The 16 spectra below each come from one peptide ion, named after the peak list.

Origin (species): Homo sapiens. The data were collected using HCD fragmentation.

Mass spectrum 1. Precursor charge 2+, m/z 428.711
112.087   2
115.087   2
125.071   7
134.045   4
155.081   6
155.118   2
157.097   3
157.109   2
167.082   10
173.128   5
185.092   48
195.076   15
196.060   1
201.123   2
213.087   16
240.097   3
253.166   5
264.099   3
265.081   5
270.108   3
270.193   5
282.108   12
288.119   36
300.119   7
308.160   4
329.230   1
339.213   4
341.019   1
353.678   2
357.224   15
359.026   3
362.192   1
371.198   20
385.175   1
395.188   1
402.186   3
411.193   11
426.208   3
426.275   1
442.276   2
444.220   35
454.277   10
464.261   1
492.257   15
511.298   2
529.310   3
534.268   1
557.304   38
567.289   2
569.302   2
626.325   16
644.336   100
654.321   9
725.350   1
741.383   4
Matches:
* DPSLRPGD - 99%
Fragment assignments: 112.087 imm R-NH3, 134.045 y1, 155.081 PG internal, 173.128 SL-CO internal, 185.092 a2, 195.076 b2-H2O, 201.123 SL internal, 213.087 b2, 270.108 y3-H2O, 270.193 LR internal, 282.108 b3-H2O, 288.119 y3, 300.119 b3, 339.213 SLR-H2O internal, 353.678 b7-NH3^2+, 357.224 SLR internal, 362.192 b7^2+, 371.198 y7^2+, 395.188 b4-H2O, 426.208 y4-H2O, 444.220 y4, 454.277 PSLR internal, 557.304 y5, 569.302 b5, 626.325 y6-H2O, 644.336 y6, 741.383 y7

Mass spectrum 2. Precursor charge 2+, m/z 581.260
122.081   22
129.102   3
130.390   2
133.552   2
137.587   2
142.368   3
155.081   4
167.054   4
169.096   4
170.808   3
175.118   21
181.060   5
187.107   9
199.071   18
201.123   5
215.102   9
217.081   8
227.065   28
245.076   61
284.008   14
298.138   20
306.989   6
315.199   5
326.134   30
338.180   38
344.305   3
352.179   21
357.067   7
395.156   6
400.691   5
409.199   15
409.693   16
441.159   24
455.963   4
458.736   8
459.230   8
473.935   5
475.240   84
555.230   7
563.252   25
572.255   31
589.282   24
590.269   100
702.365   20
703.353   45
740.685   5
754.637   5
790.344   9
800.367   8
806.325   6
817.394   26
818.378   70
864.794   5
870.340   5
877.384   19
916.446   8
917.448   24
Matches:
* EDVDLN[Deamidated]HYR - 99%
Fragment assignments: 175.118 y1, 187.107 DV-CO internal, 215.102 DV internal, 217.081 a2, 227.065 b2-H2O, 245.076 b2, 326.134 b3-H2O, 338.180 y2, 352.179 y5^2+, 400.691 y6-H2O^2+, 409.693 y6^2+, 441.159 b4-H2O, 459.230 y7^2+, 475.240 y3, 572.255 b5, 590.269 y4, 703.353 y5, 800.367 y6-H2O, 806.325 b7-H2O, 818.378 y6, 917.448 y7

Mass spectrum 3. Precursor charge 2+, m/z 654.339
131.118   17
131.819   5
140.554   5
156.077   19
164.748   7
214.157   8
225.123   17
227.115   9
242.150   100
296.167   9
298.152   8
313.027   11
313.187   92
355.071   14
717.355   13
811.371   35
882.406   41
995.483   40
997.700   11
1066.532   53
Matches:
* LQALANEQAAAAH - 99%
Fragment assignments: 156.077 y1, 214.157 a2, 225.123 b2-NH3, 227.115 y2, 242.150 b2, 298.152 y3, 313.187 b3, 811.371 y8, 882.406 y9, 995.483 y10, 1066.532 y11

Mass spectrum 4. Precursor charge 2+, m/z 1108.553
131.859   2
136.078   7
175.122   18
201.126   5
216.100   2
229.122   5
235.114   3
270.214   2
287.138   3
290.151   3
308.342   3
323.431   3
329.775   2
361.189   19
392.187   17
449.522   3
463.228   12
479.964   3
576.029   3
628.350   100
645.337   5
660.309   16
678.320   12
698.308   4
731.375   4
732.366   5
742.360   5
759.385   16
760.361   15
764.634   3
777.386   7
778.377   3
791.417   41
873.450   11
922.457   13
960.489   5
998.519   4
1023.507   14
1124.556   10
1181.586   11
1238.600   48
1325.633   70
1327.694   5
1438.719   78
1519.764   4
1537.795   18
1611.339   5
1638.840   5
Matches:
* [Carbamyl]-KTC[Carbamidomethyl]FVVLSNGILYQYPDR - 90%
Fragment assignments: 136.078 imm Y, 175.122 y1, 290.151 y2, 660.309 y5-H2O, 678.320 y5, 760.361 b6-H2O, 778.377 b6, 873.450 b7-H2O, 960.489 b8-H2O, 1124.556 y9, 1238.600 y10, 1325.633 y11, 1438.719 y12, 1519.764 y13-H2O, 1537.795 y13

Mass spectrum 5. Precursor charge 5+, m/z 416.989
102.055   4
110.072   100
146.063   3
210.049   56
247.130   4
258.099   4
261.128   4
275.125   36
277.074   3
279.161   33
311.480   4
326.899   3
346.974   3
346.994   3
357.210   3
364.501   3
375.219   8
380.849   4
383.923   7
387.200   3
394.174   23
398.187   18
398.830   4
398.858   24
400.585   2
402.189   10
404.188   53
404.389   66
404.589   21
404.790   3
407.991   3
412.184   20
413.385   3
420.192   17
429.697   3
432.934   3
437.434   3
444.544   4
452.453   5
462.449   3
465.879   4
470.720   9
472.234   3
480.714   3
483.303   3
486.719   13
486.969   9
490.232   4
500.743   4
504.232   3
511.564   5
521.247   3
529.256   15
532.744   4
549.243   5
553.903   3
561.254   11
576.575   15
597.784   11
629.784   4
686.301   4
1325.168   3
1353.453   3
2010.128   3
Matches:
* HHHHHHHHHHRHSSSH - 90%
Fragment assignments: 110.072 imm H, 247.130 a2, 275.125 b2, 394.174 b3-H2O, 412.184 b3, 413.385 precursor-H2O^5+, 420.192 y10^3+, 465.879 y11^3+, 480.714 b7^2+, 511.564 y12^3+, 521.247 a4, 549.243 b4, 561.254 y9^2+, 629.784 y10^2+, 686.301 b5

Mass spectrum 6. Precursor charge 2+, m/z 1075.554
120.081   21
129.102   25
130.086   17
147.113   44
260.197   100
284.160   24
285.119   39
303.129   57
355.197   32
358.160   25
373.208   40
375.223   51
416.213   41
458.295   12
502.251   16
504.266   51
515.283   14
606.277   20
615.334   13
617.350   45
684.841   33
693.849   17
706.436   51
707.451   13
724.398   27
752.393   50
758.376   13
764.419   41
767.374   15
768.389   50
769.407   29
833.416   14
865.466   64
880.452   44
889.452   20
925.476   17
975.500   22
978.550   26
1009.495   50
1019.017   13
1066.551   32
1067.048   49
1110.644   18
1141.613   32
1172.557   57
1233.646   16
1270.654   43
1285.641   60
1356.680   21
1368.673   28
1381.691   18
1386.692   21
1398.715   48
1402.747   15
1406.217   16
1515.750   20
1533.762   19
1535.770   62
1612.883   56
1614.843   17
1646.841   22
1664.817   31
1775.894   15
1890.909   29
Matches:
* LSTALEHQEYITFLEDLK - 99%
Fragment assignments: 120.081 imm F, 129.102 y1-H2O, 130.086 y1-NH3, 147.113 y1, 260.197 y2, 284.160 b3-H2O, 355.197 b4-H2O, 358.160 LED internal, 373.208 b4, 375.223 y3, 504.266 y4, 615.334 b6, 617.350 y5, 684.841 b12-H2O^2+, 693.849 b12^2+, 724.398 a7, 752.393 b7, 758.376 b13-H2O^2+, 764.419 y6, 768.389 y12^2+, 865.466 y7, 880.452 b8, 889.452 y14^2+, 975.500 y16^2+, 978.550 y8, 1009.495 b9, 1019.017 y17^2+, 1066.551 precursor-H2O^2+, 1067.048 precursor-NH3^2+, 1141.613 y9, 1172.557 b10, 1270.654 y10, 1285.641 b11, 1368.673 b12-H2O, 1381.691 y11-NH3, 1386.692 b12, 1398.715 y11, 1515.750 b13-H2O, 1533.762 b13, 1535.770 y12, 1646.841 b14, 1664.817 y13, 1775.894 b15, 1890.909 b16

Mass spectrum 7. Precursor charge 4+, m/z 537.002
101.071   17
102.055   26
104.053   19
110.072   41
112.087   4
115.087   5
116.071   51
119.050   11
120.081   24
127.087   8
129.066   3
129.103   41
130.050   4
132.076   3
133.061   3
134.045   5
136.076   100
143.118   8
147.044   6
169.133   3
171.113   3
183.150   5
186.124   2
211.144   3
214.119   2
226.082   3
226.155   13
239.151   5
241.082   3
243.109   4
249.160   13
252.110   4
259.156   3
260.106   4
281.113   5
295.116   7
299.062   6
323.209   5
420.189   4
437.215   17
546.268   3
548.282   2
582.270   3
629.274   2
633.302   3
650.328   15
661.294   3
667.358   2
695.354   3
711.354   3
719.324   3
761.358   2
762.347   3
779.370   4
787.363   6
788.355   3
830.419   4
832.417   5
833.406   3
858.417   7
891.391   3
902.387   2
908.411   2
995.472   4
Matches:
* YLDRYFHNQEENVRFD - 99%
Fragment assignments: 101.071 imm Q, 102.055 imm E, 110.072 imm H, 112.087 imm R-NH3, 120.081 imm F, 134.045 y1, 136.076 imm Y, 186.124 NV-CO internal, 214.119 NV internal, 243.109 NQ internal, 249.160 a2, 252.110 HN internal, 281.113 y2, 420.189 y3-NH3, 437.215 y3, 548.282 b4, 582.270 DRYF internal, 633.302 y5-NH3, 650.328 y5, 711.354 b5, 761.358 y6-H2O, 762.347 y6-NH3, 779.370 y6, 830.419 a6, 858.417 b6, 891.391 y7-NH3, 908.411 y7, 995.472 b7

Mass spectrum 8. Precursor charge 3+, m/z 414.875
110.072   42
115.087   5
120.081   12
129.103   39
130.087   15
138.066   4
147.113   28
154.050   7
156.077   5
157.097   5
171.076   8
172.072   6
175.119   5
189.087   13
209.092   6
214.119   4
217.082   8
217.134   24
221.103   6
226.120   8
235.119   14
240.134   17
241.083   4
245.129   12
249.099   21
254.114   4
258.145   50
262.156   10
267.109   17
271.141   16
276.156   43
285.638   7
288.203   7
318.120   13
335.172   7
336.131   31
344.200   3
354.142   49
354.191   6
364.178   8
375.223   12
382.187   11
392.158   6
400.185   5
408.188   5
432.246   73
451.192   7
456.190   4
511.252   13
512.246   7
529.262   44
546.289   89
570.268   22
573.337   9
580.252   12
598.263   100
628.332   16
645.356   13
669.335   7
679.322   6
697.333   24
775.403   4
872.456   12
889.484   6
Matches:
* SEHPFVNGVEK - 99%
Fragment assignments: 110.072 imm H, 120.081 imm F, 129.103 y1-H2O, 130.087 y1-NH3, 147.113 y1, 157.097 GV internal, 172.072 NG internal, 189.087 a2, 214.119 VN internal, 217.082 b2, 217.134 PF-CO internal, 235.119 HP internal, 245.129 PF internal, 249.099 EH-H2O internal, 258.145 y2-H2O, 267.109 EH internal, 271.141 VNG internal, 276.156 y2, 336.131 b3-H2O, 344.200 PFV internal, 354.142 b3, 375.223 y3, 382.187 HPF internal, 400.185 NGVE internal, 432.246 y4, 451.192 b4, 529.262 y5-NH3, 546.289 y5, 570.268 a5, 580.252 b5-H2O, 598.263 b5, 628.332 y6-NH3, 645.356 y6, 669.335 a6, 679.322 b6-H2O, 697.333 b6, 775.403 y7-NH3, 872.456 y8-NH3, 889.484 y8

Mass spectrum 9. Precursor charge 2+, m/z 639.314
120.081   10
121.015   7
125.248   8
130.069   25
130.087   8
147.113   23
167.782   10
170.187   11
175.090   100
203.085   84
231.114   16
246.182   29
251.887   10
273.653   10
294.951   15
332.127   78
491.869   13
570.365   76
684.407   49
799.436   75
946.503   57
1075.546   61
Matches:
* MAEFDNPNIVK - 99%
Fragment assignments: 120.081 imm F, 130.087 y1-NH3, 147.113 y1, 175.090 a2, 203.085 b2, 246.182 y2, 332.127 b3, 570.365 y5, 684.407 y6, 799.436 y7, 946.503 y8, 1075.546 y9

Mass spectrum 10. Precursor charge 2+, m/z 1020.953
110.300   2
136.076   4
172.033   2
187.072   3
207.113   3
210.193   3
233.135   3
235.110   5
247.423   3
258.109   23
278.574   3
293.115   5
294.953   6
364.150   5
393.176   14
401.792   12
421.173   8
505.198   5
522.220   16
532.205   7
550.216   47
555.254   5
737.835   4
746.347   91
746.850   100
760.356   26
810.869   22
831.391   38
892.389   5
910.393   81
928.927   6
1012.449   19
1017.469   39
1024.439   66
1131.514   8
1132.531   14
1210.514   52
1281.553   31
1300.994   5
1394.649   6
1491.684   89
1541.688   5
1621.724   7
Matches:
* GEAYEPLAWNPEESTGGPH - 99%
Fragment assignments: 136.076 imm Y, 187.072 b2, 207.113 AY-CO internal, 235.110 AY internal, 258.109 b3, 293.115 YE internal, 364.150 EAY internal, 393.176 a4, 421.173 b4, 522.220 a5, 532.205 b5-H2O, 550.216 b5, 555.254 y6, 737.835 y14-NH3^2+, 746.347 y14^2+, 746.850 y14^2+ M+1, 760.356 b7, 810.869 y15^2+, 831.391 b8, 910.393 y9, 1012.449 precursor-NH3^2+, 1017.469 b9, 1024.439 y10, 1131.514 b10, 1210.514 y11, 1281.553 y12, 1394.649 y13, 1491.684 y14

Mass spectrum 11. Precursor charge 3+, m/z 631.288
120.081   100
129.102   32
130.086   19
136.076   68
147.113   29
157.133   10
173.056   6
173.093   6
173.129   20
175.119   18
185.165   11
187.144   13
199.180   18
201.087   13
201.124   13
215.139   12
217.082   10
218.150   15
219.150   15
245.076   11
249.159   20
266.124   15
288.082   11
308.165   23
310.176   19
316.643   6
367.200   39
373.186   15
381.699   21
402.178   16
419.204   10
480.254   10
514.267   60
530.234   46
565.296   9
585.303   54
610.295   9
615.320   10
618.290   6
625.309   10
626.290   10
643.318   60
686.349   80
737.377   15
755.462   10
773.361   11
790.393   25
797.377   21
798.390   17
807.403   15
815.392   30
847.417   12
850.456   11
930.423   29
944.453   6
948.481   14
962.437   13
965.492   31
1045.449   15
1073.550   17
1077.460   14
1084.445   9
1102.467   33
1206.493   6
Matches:
* YTHQLFGDDETAFGYK - 99%
Fragment assignments: 120.081 imm F, 129.102 y1-H2O, 130.086 y1-NH3, 136.076 imm Y, 147.113 y1, 173.056 GD internal, 173.093 TA internal, 217.082 DE-CO internal, 245.076 DE internal, 266.124 HQ internal, 288.082 GDD internal, 310.176 y2, 367.200 y3, 402.178 b3, 480.254 THQL internal, 514.267 y4, 530.234 b4, 585.303 y5, 625.309 b5-H2O, 626.290 b5-NH3, 643.318 b5, 686.349 y6, 773.361 b6-NH3, 790.393 b6, 797.377 y7-H2O, 815.392 y7, 847.417 b7, 930.423 y8, 962.437 b8, 1045.449 y9, 1077.460 b9, 1084.445 y10-H2O, 1102.467 y10, 1206.493 b10

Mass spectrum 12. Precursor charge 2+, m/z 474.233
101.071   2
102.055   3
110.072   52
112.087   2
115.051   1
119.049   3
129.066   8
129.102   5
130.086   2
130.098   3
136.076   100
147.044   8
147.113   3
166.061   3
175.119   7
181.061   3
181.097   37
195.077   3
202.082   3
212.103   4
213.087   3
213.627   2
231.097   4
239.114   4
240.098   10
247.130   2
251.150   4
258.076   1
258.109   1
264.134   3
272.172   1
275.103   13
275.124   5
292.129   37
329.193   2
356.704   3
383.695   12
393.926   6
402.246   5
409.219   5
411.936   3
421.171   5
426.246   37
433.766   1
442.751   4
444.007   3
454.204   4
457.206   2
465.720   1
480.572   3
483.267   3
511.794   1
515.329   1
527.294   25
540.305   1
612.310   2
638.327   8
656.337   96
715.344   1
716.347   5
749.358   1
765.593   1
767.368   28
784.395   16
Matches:
* YQETPGPR - 99%
Fragment assignments: 101.071 imm Q, 102.055 imm E, 112.087 imm R-NH3, 136.076 imm Y, 175.119 y1, 213.087 ET-H2O internal, 213.627 y4^2+, 231.097 ET internal, 240.098 QE-H2O internal, 258.109 QE internal, 264.134 a2, 272.172 y2, 275.103 b2-NH3, 292.129 b2, 329.193 y3, 383.695 y7-H2O^2+, 409.219 y4-NH3, 421.171 b3, 426.246 y4, 465.720 precursor-NH3^2+, 527.294 y5, 638.327 y6-H2O, 656.337 y6, 767.368 y7-NH3, 784.395 y7

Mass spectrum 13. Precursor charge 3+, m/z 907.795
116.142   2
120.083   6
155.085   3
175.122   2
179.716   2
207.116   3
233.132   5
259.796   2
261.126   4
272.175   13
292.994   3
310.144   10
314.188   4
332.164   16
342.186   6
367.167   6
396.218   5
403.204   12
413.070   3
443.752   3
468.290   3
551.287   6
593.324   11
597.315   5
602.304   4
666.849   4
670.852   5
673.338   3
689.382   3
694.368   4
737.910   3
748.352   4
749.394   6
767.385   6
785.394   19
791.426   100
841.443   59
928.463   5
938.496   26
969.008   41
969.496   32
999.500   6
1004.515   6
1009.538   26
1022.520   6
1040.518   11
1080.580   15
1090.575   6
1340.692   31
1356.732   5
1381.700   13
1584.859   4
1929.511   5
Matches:
* SFGPPDLAPGTPPFPYAAFPTPSHPR - 90%
Fragment assignments: 120.083 imm F, 155.085 GP internal, 175.122 y1, 207.116 a2, 233.132 PY-CO internal, 261.126 PY internal, 272.175 y2, 310.144 PPD internal, 332.164 PYA internal, 342.186 PPF internal, 367.167 GPPD internal, 396.218 y7^2+, 403.204 PYAA internal, 551.287 PDLAPG internal, 593.324 y5, 597.315 PGTPPF internal, 602.304 PPFPY internal, 670.852 y12^2+, 694.368 y6, 767.385 b8-H2O, 785.394 b8, 791.426 y7, 841.443 y15^2+, 938.496 y8, 969.008 y18^2+, 1004.515 y19^2+, 1009.538 y9, 1022.520 b11-H2O, 1040.518 b11, 1080.580 y10, 1340.692 y12, 1381.700 b14

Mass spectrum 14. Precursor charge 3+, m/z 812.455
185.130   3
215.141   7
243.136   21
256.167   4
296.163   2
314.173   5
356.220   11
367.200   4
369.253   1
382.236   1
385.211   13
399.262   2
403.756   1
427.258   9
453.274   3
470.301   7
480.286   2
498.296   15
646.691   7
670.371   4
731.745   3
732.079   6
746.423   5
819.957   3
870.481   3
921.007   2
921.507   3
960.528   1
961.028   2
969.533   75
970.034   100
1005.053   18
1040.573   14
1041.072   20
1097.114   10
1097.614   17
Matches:
* LELAAPTTFGSLDELAPPRPLAR - 90%
Fragment assignments: 185.130 LA internal, 215.141 a2, 243.136 b2, 256.167 LAA internal, 296.163 ELA-H2O internal, 314.173 ELA internal, 356.220 b3, 385.211 ELAA internal, 399.262 a4, 403.756 y7^2+, 427.258 b4, 470.301 a5, 480.286 b5-H2O, 498.296 b5, 731.745 y21^3+, 732.079 y21^3+ M+1, 746.423 y14^2+, 819.957 y15^2+, 870.481 y16^2+, 921.007 y17^2+, 921.507 y17^2+ M+1, 960.528 y18-H2O^2+, 961.028 y18-NH3^2+, 969.533 y18^2+, 970.034 y18^2+ M+1, 1005.053 y19^2+, 1040.573 y20^2+, 1041.072 y20^2+ M+1, 1097.114 y21^2+, 1097.614 y21^2+ M+1

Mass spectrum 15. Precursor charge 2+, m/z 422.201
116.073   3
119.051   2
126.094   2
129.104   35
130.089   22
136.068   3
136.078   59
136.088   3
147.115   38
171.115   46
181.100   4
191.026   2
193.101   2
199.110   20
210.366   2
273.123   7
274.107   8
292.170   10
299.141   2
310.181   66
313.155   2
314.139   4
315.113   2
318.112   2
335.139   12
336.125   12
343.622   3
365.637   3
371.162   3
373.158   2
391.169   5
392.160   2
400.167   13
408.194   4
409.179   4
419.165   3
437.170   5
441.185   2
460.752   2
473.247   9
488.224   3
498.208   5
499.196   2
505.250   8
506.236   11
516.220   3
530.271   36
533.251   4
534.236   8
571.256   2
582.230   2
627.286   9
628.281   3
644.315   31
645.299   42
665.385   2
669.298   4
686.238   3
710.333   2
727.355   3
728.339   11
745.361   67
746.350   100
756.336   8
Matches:
* PTN[Deamidated]GYYK - 99%
Fragment assignments: 129.104 y1-H2O, 130.089 y1-NH3, 136.078 imm Y, 147.115 y1, 171.115 a2, 181.100 b2-H2O, 199.110 b2, 274.107 TN[Deamidated]G internal, 292.170 y2-H2O, 310.181 y2, 314.139 b3, 336.125 N[Deamidated]GY internal, 371.162 b4, 473.247 y3, 516.220 b5-H2O, 530.271 y4, 645.299 y5, 728.339 y6-H2O, 746.350 y6

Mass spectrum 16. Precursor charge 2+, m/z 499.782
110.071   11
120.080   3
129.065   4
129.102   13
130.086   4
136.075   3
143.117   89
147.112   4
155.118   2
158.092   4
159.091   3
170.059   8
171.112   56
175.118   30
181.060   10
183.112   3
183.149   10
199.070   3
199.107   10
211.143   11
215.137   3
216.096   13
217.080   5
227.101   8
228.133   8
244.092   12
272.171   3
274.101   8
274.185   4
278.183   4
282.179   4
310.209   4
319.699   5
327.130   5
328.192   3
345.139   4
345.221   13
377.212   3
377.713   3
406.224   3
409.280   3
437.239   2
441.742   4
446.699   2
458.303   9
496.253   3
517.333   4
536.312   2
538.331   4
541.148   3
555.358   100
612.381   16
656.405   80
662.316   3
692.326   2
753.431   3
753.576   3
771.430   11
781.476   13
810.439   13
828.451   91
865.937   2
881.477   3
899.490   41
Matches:
* VAGDTPLAVR - 99%
Fragment assignments: 129.065 AG internal, 143.117 a2, 158.092 y1-NH3, 171.112 b2, 175.118 y1, 183.149 PL-CO internal, 199.070 DT-H2O internal, 199.107 TP internal, 211.143 PL internal, 217.080 DT internal, 228.133 b3, 244.092 AGD internal, 274.101 GDT internal, 274.185 y2, 278.183 y5^2+, 282.179 PLA internal, 319.699 y6-H2O^2+, 328.192 y3-NH3, 345.139 AGDT internal, 345.221 y3, 377.212 y7-H2O^2+, 458.303 y4, 538.331 y5-NH3, 555.358 y5, 656.405 y6, 771.430 y7, 810.439 y8-H2O, 828.451 y8, 881.477 y9-H2O, 899.490 y9